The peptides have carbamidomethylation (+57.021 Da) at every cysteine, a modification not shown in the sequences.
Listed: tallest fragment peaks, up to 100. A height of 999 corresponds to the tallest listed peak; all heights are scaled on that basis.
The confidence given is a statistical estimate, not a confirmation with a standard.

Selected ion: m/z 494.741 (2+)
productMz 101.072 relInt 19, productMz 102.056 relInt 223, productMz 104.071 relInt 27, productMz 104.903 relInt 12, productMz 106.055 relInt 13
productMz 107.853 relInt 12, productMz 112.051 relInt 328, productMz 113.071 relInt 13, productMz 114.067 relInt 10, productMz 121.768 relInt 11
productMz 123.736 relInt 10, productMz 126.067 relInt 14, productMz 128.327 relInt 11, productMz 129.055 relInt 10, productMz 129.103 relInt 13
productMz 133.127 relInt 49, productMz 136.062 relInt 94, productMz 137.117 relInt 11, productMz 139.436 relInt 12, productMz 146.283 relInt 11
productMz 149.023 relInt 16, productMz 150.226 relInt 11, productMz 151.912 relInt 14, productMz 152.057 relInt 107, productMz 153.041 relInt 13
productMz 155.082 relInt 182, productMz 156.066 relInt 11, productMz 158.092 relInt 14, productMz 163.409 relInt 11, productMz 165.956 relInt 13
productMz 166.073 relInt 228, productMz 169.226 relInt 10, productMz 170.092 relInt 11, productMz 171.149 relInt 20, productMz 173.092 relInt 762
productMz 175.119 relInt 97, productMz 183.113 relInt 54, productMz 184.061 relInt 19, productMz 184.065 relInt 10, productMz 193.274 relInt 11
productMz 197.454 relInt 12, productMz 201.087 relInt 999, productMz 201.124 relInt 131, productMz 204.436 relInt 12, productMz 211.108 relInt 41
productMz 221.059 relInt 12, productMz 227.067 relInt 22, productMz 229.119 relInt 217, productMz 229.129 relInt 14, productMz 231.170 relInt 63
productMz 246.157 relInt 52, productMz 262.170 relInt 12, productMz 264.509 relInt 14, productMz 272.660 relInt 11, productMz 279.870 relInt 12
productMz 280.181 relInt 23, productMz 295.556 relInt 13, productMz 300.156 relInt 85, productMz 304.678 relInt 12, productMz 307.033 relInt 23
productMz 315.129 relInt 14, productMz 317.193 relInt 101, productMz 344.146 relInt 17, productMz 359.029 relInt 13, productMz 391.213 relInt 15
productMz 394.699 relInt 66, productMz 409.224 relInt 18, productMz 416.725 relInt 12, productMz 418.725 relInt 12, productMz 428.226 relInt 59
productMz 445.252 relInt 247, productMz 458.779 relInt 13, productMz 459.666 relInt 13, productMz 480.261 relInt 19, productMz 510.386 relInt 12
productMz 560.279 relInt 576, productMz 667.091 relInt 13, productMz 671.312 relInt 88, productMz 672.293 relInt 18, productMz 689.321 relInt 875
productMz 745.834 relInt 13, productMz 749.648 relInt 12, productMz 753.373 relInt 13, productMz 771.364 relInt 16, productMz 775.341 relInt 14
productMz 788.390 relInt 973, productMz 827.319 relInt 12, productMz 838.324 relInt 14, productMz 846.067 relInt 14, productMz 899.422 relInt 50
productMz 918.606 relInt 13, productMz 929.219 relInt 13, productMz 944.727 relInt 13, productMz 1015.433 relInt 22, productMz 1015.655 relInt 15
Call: AEVEDQAAR 0.99
Elemental formula: C39H65N13O17
Calculated monoisotopic mass: 987.4621 Da
Share of listed intensity explained: 74%
Protein match: ATP-dependent RNA helicase DDX42 (DDX42, Q86XP3)
Protein positions: 121-129
Taxon: Homo sapiens
Observed mass: 987.467 Da
Order not shown by the fragments: A1-E2
Marked peaks:
imm(Q) 101.072
imm(E) 102.056
y1-NH3 158.092
a2 173.092
y1 175.119
b2 201.087
int. EV-CO 201.124
int. EV-H2O 211.108
int. EV 229.119
y2-NH3 229.129
y2 246.157
b3 300.156
int. DQA 315.129
y3 317.193
int. VED 344.146
y7^2+ 394.699
y4-NH3 428.226
y4 445.252
y5 560.279
y6-H2O 671.312
y6 689.321
y7-NH3 771.364
y7 788.390
y8-H2O 899.422

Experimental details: The sample under study is from Homo sapiens. Triple SILAC (Lys0/Arg0, Lys4/Arg6, Lys8/Arg10) labelling; phosphopeptides enriched by SCX fractionation with TiO2 or by phosphotyrosine immunoprecipitation; proteome fractionated into 10 fractions; TrkA interactome pull-down; LC-MS/MS on Q Exactive. The sample: strain: SH-SY5Y; material: cells; genotype: tetracycline-inducible TrkA expression, induced; treatment: NGF, unstimulated control (SILAC mix); method: Q Exactive, triple SILAC labelling; extract: phosphopeptides, SCX fractionation and TiO2 enrichment; silac time points: 0, 10, 45 min; fraction: SCX S07_S08. Fragmentation was done with HCD.